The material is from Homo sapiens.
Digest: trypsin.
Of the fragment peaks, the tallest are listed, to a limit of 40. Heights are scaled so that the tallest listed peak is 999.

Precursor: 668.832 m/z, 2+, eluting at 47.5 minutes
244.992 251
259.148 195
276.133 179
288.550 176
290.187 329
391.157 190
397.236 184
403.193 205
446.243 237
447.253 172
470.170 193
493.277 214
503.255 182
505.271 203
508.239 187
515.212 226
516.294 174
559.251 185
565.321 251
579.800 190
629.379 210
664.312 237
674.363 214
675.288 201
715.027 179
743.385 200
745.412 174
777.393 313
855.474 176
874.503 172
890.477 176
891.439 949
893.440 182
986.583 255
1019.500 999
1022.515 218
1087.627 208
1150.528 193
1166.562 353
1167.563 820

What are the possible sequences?
(cam)-IFQNLC(cam)DITR
Assignment confidence: fairly high

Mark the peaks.
- a2, 290.187
- b3, 446.243
- y5, 664.312
- y6, 777.393
- y7, 891.439
- y8, 1019.500
- y9, 1166.562

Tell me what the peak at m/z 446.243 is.
The peak at m/z 446.243 belongs to b3, i.e. the first 3 residues (IFQ), charge 1+.